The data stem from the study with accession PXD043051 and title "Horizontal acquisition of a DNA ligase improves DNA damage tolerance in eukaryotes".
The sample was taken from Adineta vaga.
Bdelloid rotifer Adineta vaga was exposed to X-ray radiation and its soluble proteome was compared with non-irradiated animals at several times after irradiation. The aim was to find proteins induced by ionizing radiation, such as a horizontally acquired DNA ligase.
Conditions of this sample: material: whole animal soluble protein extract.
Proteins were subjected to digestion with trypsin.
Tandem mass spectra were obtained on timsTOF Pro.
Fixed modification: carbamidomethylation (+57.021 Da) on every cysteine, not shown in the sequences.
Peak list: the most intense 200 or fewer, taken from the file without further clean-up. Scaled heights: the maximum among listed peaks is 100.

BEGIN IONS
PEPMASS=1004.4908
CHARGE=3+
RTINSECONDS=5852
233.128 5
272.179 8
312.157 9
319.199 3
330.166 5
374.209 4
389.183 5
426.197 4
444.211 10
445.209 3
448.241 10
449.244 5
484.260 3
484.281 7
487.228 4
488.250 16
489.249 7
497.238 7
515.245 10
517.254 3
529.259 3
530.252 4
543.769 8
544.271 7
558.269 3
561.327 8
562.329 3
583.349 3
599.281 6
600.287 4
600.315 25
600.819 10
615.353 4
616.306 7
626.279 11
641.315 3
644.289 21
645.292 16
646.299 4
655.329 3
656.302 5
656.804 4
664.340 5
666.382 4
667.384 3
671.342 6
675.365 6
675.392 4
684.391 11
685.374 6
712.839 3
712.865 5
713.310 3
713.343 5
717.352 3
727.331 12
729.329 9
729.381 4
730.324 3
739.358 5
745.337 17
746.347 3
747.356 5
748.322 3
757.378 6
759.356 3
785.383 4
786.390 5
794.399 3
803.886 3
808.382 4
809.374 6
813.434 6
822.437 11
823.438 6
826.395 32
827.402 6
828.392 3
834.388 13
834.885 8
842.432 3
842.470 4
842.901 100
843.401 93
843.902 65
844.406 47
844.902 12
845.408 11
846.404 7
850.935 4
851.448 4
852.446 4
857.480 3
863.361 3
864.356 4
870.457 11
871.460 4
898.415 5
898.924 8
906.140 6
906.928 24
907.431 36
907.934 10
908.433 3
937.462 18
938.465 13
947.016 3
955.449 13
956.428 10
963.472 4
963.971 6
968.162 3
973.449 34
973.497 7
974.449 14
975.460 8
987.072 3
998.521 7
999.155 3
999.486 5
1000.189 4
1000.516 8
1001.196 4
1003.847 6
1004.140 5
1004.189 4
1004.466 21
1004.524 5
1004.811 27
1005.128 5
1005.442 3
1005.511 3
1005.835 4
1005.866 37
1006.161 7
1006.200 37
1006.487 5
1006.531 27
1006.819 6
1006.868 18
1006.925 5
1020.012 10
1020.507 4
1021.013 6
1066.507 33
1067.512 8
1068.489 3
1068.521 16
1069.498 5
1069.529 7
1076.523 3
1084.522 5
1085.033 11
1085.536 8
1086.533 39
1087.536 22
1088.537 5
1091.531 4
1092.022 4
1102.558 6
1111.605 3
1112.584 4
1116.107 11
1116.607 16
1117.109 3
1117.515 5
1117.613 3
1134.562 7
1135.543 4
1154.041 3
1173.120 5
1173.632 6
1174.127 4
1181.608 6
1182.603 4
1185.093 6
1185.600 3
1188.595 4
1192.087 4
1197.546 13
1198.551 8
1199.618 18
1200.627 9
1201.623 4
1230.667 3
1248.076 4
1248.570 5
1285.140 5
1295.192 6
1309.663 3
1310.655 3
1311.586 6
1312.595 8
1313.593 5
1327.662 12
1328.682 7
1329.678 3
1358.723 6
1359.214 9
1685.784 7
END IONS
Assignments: 312.157 is b3-H2O, 319.199 is y3, 330.166 is b3, 374.209 is int. PYL, 389.183 is int. QPY, 426.197 is b4-H2O, 444.211 is b4, 448.241 is y4, 449.244 is y4 iso1, 488.250 is int. PYLN, 489.249 is int. PYLN iso1, 497.238 is b5-H2O, 515.245 is b5, 561.327 is y5, 562.329 is y5 iso1, 599.281 is y10++, 626.279 is b6-H2O, 644.289 is b6, 645.292 is b6 iso1, 646.299 is b6 iso2, 656.302 is y11++, 656.804 is y11++ iso1, 675.365 is y6, 712.839 is y12++, 713.343 is y12++ iso1, 727.331 is b7-H2O, 745.337 is b7, 746.347 is b7 iso1, 822.437 is y7, 823.438 is y7 iso1, 826.395 is b8-H2O, 827.402 is b8-H2O iso1, 834.388 is y14-NH3++, 834.885 is y14-NH3++ iso1, 842.901 is y14++, 843.401 is y14++ iso1, 843.902 is y14++ iso2, 844.406 is y14++ iso3, 898.415 is y15-NH3++, 898.924 is y15-NH3++ iso1, 906.928 is y15++, 907.431 is y15++ iso1, 907.934 is y15++ iso2, 908.433 is y15++ iso3, 937.462 is y8, 938.465 is y8 iso1, 956.428 is b9-NH3, 963.472 is y16++, 963.971 is y16++ iso1, 973.449 is b9, 974.449 is b9 iso1, 975.460 is b9 iso2, 1020.012 is y17++, 1020.507 is y17++ iso1, 1021.013 is y17++ iso2, 1066.507 is y9, 1067.512 is y9 iso1, 1068.521 is b10-H2O, 1069.498 is b10-NH3, 1069.529 is b10-H2O iso1, 1086.533 is b10, 1087.536 is b10 iso1, 1088.537 is b10 iso2, 1181.608 is b11-H2O, 1182.603 is b11-H2O iso1, 1197.546 is y10, 1198.551 is y10 iso1, 1199.618 is b11, 1200.627 is b11 iso1, 1201.623 is b11 iso2, 1309.663 is b12-H2O, 1311.586 is y11, 1312.595 is y11 iso1, 1313.593 is y11 iso2
Putative peptide: DTINAETVELLQPYLNMEDFNLETAK
Estimated confidence: 0.99
PTMs: none
Molecular formula: C132H207N31O47S
Calculated mass: 3010.4481 Da
Precursor error: +0.8 ppm
Explained intensity: 56%
Cleavages seen: 19 of 25
Precursor neutral mass: 3010.451 Da
Residues whose order the peaks leave open: D1-I3, V8-E9, P13-Y14, T24-K26